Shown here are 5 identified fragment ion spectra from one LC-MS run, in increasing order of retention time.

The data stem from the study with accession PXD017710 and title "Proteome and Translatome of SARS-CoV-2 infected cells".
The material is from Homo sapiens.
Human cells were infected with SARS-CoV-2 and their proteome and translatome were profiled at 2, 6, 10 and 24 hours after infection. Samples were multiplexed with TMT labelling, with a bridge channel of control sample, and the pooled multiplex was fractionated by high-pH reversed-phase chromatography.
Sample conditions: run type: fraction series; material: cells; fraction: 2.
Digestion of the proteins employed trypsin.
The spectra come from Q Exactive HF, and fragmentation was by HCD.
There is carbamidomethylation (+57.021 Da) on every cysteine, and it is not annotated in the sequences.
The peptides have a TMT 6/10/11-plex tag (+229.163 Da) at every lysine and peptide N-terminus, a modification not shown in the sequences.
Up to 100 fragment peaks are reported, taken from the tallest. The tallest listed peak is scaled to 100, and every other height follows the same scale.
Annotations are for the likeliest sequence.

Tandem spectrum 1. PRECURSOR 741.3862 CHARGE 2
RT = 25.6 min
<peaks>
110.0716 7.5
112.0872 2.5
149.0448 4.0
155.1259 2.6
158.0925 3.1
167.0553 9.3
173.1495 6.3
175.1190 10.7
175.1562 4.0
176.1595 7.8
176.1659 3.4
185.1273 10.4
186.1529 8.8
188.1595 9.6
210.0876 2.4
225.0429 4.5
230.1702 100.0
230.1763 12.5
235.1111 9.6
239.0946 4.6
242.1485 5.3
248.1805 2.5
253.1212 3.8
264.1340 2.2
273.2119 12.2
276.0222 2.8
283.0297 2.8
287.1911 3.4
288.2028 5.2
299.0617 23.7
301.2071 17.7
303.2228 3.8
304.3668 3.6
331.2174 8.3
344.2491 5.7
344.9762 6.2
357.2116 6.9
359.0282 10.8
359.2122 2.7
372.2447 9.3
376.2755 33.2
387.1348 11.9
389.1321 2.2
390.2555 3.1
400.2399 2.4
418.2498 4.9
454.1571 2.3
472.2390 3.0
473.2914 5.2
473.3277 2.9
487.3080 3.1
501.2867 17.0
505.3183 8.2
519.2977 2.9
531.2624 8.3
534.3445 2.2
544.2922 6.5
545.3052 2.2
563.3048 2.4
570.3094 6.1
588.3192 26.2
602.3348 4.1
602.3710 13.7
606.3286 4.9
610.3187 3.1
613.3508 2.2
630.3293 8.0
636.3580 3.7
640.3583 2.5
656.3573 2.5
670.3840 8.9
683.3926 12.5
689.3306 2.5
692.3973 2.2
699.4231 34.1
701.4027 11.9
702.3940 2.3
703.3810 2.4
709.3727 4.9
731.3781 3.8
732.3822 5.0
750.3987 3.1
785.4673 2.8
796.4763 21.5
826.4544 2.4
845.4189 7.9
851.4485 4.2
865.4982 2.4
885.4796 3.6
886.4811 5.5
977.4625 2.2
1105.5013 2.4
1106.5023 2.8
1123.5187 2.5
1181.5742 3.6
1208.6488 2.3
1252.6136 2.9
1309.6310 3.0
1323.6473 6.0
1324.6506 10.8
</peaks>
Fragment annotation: 376.2755 (y1 +K), 505.3183 (y2 +E), 636.3580 (y3 +M), 750.3987 (y4 +N), 851.4485 (y5 +T), 301.2071 (b1 +A), 372.2447 (b2 +A), 501.2867 (b3 +E), 630.3293 (b4 +E), 731.3781 (b5 +T), 845.4189 (b6 +N), 1105.5013 (b8 +ME), 487.3080 (y2-H2O), 273.2119 (a1), 344.2491 (a2), 473.2914 (a3), 602.3348 (a4), 703.3810 (a5), 732.3822 (parent-NH3²⁺), 230.1702 (cleaved tag), 1106.5023 (b8 isotope)
Sequence: AAEETNMEK picked at isotope +1 - 0.90
Modifications: only the fixed ones; Matched intensity: 35%; Protein match: LIM domain and actin-binding protein 1 (LIMA1, Q9UHB6); Protein's organism: Homo sapiens; Measured neutral mass: 1480.758 Da (M+1 peak)

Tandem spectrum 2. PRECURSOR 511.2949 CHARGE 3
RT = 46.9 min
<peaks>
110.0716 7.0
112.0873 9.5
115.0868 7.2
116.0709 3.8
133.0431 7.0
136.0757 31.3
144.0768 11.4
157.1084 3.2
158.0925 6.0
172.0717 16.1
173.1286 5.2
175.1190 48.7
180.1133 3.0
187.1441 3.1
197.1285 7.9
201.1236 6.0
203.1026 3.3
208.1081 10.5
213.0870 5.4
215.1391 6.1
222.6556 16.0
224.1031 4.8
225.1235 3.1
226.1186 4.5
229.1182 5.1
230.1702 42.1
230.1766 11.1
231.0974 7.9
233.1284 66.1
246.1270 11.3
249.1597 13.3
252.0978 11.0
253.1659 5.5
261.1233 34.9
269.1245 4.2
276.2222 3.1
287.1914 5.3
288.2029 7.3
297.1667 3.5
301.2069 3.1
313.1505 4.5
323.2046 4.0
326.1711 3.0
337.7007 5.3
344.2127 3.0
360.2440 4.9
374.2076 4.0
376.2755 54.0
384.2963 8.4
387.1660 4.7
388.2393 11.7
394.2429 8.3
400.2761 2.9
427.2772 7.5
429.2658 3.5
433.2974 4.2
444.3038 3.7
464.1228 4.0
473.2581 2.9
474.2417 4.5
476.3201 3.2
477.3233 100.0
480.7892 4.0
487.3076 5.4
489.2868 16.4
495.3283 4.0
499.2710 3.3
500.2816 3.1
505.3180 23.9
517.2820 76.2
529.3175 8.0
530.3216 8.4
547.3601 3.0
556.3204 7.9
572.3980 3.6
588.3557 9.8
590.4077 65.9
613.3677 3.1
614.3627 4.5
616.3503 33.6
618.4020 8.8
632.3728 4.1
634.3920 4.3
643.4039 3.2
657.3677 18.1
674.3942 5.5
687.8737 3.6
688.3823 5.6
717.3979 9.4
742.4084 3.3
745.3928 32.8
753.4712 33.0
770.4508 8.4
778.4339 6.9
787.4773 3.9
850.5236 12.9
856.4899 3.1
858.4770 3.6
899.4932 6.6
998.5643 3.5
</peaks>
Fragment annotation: 175.1190 (y1 +R), 444.3038 (y3 +LR), 222.6556 (y3²⁺), 674.3942 (y5 +TE), 337.7007 (y5²⁺), 787.4773 (y6 +L), 394.2429 (y6²⁺), 287.1914 (b1 +G), 388.2393 (b2 +T), 517.2820 (b3 +E), 616.3503 (b4 +V), 745.3928 (b5 +Q[+0.9840]), 858.4770 (b6 +L), 157.1084 (y1-H2O), 158.0925 (y1-NH3), 427.2772 (y3-NH3), 556.3204 (y4-NH3), 657.3677 (y5-NH3), 770.4508 (y6-NH3), 899.4932 (y7-NH3), 998.5643 (y8-NH3), 499.2710 (b3-H2O), 360.2440 (a2), 489.2868 (a3), 588.3557 (a4), 717.3979 (a5), 500.2816 (internal-TELR), 112.0873 (Imm-R-NH3), 230.1702 (cleaved tag)
Sequence: GTEVQ[+0.9840]LTELRR - 0.99
Modifications: deamidation on Q5; Matched intensity: 35%; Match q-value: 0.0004; Protein match: Keratin, type I cytoskeletal 20 (KRT20, P35900); Protein's organism: Homo sapiens; Measured neutral mass: 1530.863 Da

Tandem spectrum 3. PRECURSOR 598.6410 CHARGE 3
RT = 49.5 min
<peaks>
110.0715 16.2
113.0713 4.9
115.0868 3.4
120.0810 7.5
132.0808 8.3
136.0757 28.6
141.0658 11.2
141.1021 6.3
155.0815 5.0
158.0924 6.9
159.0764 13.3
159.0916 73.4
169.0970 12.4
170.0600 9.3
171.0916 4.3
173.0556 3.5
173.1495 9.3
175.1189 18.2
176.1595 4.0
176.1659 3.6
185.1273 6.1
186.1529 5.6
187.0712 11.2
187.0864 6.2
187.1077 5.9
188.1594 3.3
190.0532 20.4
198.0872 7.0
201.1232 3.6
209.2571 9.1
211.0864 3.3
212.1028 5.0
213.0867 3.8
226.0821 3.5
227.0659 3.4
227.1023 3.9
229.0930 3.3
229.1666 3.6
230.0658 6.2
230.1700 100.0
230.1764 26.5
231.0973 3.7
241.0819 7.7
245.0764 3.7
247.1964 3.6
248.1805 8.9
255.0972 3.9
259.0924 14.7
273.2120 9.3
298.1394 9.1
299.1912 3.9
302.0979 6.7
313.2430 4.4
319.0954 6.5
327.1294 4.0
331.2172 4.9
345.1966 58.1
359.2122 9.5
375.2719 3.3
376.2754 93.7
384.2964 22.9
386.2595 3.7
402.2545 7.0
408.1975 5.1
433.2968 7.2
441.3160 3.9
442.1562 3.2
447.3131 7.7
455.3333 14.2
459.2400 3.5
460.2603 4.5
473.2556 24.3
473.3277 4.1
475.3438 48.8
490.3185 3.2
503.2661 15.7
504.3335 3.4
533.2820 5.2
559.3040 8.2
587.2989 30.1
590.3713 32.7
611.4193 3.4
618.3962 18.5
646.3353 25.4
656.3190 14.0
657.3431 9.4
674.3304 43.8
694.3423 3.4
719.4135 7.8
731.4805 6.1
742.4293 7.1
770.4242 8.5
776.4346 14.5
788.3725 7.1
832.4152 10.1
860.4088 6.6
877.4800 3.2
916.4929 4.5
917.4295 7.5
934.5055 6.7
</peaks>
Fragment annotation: 376.2754 (y1 +K), 475.3438 (y2 +V), 590.3713 (y3 +D), 719.4135 (y4 +E), 776.4346 (y5 +G), 877.4800 (y6 +T), 934.5055 (y7 +G), 345.1966 (b1 +N[+0.9840]), 473.2556 (b2 +Q), 587.2989 (b3 +N), 674.3304 (b4 +S), 860.4088 (b5 +W), 917.4295 (b6 +G), 916.4929 (y7-H2O), 459.2400 (y7-NH3²⁺), 656.3190 (b4-H2O), 559.3040 (a3), 646.3353 (a4), 832.4152 (a5), 302.0979 (internal-GED), 159.0916 (Imm-W), 230.1700 (cleaved tag)
Sequence: N[+0.9840]QNSWGTGEDVK - 0.98
Modifications: deamidation on N1; Matched intensity: 51%; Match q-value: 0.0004; Protein match: Lamin-B1 (LMNB1, P20700); Protein's organism: Homo sapiens; Measured neutral mass: 1792.901 Da

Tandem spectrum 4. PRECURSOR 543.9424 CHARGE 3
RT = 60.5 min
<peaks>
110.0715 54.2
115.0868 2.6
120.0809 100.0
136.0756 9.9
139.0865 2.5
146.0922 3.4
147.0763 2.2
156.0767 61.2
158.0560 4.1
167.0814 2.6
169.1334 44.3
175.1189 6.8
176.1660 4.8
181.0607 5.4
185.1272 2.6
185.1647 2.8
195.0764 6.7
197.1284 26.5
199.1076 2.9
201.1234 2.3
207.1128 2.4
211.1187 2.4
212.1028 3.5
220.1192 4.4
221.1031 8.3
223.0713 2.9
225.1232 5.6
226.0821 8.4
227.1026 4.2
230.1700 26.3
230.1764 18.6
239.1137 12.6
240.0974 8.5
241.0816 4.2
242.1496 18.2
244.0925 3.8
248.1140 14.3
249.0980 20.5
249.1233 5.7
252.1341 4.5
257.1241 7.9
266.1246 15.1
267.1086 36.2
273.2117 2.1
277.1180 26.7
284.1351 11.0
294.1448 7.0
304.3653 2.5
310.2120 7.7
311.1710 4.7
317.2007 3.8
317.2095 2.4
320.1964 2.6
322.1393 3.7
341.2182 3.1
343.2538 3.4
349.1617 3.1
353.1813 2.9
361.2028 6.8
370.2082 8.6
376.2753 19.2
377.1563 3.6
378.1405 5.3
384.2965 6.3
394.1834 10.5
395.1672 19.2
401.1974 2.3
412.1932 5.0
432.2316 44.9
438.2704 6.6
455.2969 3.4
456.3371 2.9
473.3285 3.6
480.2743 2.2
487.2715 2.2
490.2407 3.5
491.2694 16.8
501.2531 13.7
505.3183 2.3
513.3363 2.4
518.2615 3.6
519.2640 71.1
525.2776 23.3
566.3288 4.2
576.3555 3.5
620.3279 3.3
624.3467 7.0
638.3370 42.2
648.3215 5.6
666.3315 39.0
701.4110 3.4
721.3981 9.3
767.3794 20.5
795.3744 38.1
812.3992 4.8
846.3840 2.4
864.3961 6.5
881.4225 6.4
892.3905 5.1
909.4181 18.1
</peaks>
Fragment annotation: 156.0767 (y1 +H), 284.1351 (y2 +Q), 412.1932 (y3 +Q), 525.2776 (y4 +L), 624.3467 (y5 +V), 721.3981 (y6 +P), 361.2028 (y6²⁺), 317.2007 (b1 +S), 432.2316 (b2 +D), 519.2640 (b3 +S), 666.3315 (b4 +F), 795.3744 (b5 +E), 909.4181 (b6 +N), 266.1246 (y2-H2O), 267.1086 (y2-NH3), 394.1834 (y3-H2O), 395.1672 (y3-NH3), 501.2531 (b3-H2O), 648.3215 (b4-H2O), 892.3905 (b6-NH3), 491.2694 (a3), 638.3370 (a4), 767.3794 (a5), 881.4225 (a6), 169.1334 (internal-PV-CO), 197.1284 (internal-PV), 212.1028 (internal-NP), 226.0821 (internal-EN-H2O), 242.1496 (internal-LQ), 244.0925 (internal-EN), 249.1233 (internal-FE-CO), 257.1241 (internal-QQ), 277.1180 (internal-FE), 310.2120 (internal-PVL), 311.1710 (internal-NPV), 341.2182 (internal-VLQ), 370.2082 (internal-LQQ), 438.2704 (internal-PVLQ), 566.3288 (internal-PVLQQ), 110.0715 (Imm-H), 120.0809 (Imm-F), 230.1700 (cleaved tag)
Sequence: SDSFENPVLQQH - 0.99
Modifications: only the fixed ones; Matched intensity: 75%; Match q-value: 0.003; Protein match: X-ray repair cross-complementing protein 6 (XRCC6, P12956); Protein's organism: Homo sapiens; Measured neutral mass: 1628.805 Da; Cleavage: one end was not made by the enzyme

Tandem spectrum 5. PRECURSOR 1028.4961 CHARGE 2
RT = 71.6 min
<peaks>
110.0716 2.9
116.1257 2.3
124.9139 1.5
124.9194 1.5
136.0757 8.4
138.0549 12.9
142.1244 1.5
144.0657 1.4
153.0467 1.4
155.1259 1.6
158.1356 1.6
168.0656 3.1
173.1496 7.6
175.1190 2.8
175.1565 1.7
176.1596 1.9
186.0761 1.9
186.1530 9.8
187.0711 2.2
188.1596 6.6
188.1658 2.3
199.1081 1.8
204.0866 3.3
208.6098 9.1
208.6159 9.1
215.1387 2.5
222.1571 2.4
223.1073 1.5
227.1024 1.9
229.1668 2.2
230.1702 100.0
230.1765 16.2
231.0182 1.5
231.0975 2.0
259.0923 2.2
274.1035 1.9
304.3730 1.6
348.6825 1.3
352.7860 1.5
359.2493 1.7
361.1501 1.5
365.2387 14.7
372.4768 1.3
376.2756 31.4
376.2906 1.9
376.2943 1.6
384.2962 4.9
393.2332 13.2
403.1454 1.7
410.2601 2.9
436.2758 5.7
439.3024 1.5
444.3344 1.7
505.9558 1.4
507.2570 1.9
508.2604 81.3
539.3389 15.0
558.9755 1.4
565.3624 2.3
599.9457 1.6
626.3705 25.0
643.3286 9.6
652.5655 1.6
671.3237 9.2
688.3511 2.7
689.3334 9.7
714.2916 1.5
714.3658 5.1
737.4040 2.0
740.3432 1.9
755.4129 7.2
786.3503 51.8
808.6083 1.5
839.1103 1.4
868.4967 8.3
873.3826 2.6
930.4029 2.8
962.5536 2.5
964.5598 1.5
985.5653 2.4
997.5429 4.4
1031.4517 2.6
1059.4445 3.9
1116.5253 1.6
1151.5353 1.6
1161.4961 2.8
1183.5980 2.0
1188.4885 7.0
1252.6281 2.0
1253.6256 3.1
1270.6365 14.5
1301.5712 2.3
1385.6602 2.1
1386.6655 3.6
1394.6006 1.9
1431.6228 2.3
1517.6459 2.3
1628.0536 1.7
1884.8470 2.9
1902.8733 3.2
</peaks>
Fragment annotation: 376.2756 (y1 +K), 539.3389 (y2 +Y), 626.3705 (y3 +S), 755.4129 (y4 +E), 868.4967 (y5 +L), 997.5429 (y6 +E), 1183.5980 (y8 +GE), 1270.6365 (y9 +S), 1385.6602 (y10 +N[+0.9840]), 393.2332 (b1 +Y), 508.2604 (b2 +D), 671.3237 (b3 +Y), 786.3503 (b4 +N[+0.9840]), 873.3826 (b5 +S), 930.4029 (b6 +G), 1059.4445 (b7 +E), 1188.4885 (b8 +E), 1301.5712 (b9 +L), 1517.6459 (b11 +ES), 359.2493 (y1-NH3), 737.4040 (y4-H2O), 1252.6281 (y9-H2O), 365.2387 (a1), 643.3286 (a3), 1031.4517 (a7), 187.0711 (internal-GE), 231.0975 (internal-EE-CO), 259.0923 (internal-EE), 274.1035 (internal-SGE), 403.1454 (internal-SGEE), 136.0757 (Imm-Y), 230.1702 (cleaved tag)
Sequence: YDYN[+0.9840]SGEELESYK - 0.99
Modifications: deamidation on N4; Matched intensity: 68%; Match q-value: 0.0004; Protein match: Serine-threonine kinase receptor-associated protein (STRAP, Q9Y3F4); Protein's organism: Homo sapiens; Measured neutral mass: 2054.978 Da